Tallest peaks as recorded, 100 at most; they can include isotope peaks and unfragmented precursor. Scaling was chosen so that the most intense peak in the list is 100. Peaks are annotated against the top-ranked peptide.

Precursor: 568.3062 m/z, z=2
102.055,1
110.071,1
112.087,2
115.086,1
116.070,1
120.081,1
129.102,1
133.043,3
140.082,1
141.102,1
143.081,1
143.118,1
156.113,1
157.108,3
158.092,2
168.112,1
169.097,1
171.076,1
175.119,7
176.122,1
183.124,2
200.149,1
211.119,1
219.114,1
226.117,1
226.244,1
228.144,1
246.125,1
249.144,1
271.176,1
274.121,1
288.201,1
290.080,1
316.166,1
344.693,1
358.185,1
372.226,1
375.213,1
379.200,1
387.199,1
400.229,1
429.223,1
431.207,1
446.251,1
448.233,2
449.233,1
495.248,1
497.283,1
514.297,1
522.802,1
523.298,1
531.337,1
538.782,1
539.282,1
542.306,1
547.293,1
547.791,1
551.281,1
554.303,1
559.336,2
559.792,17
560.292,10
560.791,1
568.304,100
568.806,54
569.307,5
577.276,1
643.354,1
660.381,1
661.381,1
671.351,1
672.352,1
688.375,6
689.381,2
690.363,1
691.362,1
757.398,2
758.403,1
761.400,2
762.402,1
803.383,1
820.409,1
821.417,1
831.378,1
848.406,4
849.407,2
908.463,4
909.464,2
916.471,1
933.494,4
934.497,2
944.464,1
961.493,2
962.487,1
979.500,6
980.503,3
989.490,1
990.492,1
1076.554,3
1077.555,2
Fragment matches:
175.119 → y1
288.201 → y2
448.233 → y3
577.276 → y4
690.363 → y5
761.400 → y6
908.463 → y7
979.500 → y8
228.144 → b2
375.213 → b3
446.251 → b4
559.336 → b5
688.375 → b6
344.693 → b6^2
848.406 → b7
961.493 → b8
157.108 → y1-H2O
158.092 → y1-NH3
271.176 → y2-NH3
431.207 → y3-NH3
211.119 → b2-NH3
358.185 → b3-NH3
429.223 → b4-NH3
542.306 → b5-NH3
671.351 → b6-NH3
831.378 → b7-NH3
944.464 → b8-NH3
200.149 → a2
531.337 → a5
660.381 → a6
820.409 → a7
933.494 → a8
559.792 → p-NH3^2
568.304 → p^2
219.114 → int. AF
246.125 → int. C(+57.02)I-CO
274.121 → int. C(+57.02)I
290.080 → int. EC(+57.02)
102.055 → imm(E)
112.087 → imm(R-NH3)
120.081 → imm(F)
133.043 → imm(C(cam))
176.122 → y1 13C
449.233 → y3 13C
560.292 → p-NH3^2 13C
560.791 → p-NH3^2 13C2
568.806 → p^2 13C
569.307 → p^2 13C2
661.381 → a6 13C
672.352 → b6-NH3 13C
689.381 → b6 13C
691.362 → y5 13C
762.402 → y6 13C
821.417 → a7 13C
849.407 → b7 13C
909.464 → y7 13C
934.497 → a8 13C
980.503 → y8 13C
Candidate: RAFALEC(+57.02)IR (0.99)
Mods: carbamidomethylation on C7 | Elemental formula: C49H82N16O13S | Theoretical neutral mass: 1134.5968 Da | Precursor error: +0.9 ppm | Order taken from the database: none

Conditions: Proteins were digested with trypsin. Data were collected on Orbitrap Exploris 480.